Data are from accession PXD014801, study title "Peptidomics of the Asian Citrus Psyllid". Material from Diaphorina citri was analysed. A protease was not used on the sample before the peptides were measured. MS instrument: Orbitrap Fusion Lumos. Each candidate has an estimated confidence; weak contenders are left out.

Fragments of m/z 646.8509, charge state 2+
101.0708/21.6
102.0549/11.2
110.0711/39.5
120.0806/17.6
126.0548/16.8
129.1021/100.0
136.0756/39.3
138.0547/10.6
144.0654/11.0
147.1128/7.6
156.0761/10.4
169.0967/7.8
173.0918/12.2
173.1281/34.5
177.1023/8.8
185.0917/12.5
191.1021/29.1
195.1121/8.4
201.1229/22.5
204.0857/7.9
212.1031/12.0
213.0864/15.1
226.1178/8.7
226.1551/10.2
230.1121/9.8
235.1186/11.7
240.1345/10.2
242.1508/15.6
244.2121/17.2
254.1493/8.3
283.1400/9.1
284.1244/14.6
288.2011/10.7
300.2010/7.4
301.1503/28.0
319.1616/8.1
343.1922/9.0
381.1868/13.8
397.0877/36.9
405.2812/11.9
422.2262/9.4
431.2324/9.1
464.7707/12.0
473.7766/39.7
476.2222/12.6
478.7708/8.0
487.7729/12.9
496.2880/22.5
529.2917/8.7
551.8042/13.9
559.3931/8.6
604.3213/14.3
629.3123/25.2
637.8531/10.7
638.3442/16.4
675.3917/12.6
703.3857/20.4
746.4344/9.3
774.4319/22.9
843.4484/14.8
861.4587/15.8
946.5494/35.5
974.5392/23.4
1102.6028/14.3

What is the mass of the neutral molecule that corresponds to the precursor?
With 1.00728 as the proton mass, (m/z − 1.00728) × 2 = 1291.687 Da.

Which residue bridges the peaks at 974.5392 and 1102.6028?
The difference is 128.0636, which corresponds to glutamine (Q), residue mass 128.0586.

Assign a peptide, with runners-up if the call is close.
1) GFRDKVASLQTA (prob. 99%)

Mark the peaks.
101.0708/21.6 immonium Q
102.0549/11.2 unknown
110.0711/39.5 unknown
120.0806/17.6 immonium F
126.0548/16.8 unknown
129.1021/100.0 unknown
136.0756/39.3 unknown
138.0547/10.6 unknown
144.0654/11.0 unknown
147.1128/7.6 unknown
156.0761/10.4 unknown
169.0967/7.8 unknown
173.0918/12.2 y2-18
173.1281/34.5 unknown
177.1023/8.8 a2
185.0917/12.5 unknown
191.1021/29.1 y2
195.1121/8.4 unknown
201.1229/22.5 unknown
204.0857/7.9 unknown
212.1031/12.0 unknown
213.0864/15.1 unknown
226.1178/8.7 unknown
226.1551/10.2 unknown
230.1121/9.8 unknown
235.1186/11.7 unknown
240.1345/10.2 unknown
242.1508/15.6 unknown
244.2121/17.2 unknown
254.1493/8.3 unknown
283.1400/9.1 unknown
284.1244/14.6 unknown
288.2011/10.7 unknown
300.2010/7.4 unknown
301.1503/28.0 y3-18
319.1616/8.1 y3
343.1922/9.0 b3-18
381.1868/13.8 unknown
397.0877/36.9 unknown
405.2812/11.9 unknown
422.2262/9.4 b8-18^2
431.2324/9.1 b8^2
464.7707/12.0 unknown
473.7766/39.7 unknown
476.2222/12.6 b4
478.7708/8.0 b9-18^2
487.7729/12.9 b9^2
496.2880/22.5 unknown
529.2917/8.7 unknown
551.8042/13.9 b10^2
559.3931/8.6 unknown
604.3213/14.3 b5
629.3123/25.2 unknown
637.8531/10.7 precursor-18^2
638.3442/16.4 precursor-17^2
675.3917/12.6 a6
703.3857/20.4 b6
746.4344/9.3 a7
774.4319/22.9 b7
843.4484/14.8 b8-18
861.4587/15.8 b8
946.5494/35.5 a9
974.5392/23.4 b9
1102.6028/14.3 b10

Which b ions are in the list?
b4, b5, b6, b7, b8, b9 and b10.

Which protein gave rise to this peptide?
AT (A0A2U9PG07), residues 45 to 56 (not unique: other genes encoding it, 1).

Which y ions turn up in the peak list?
y2 and y3.

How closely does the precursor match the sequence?
By calculation the m/z is 646.8515, which means an error of -0.9 ppm.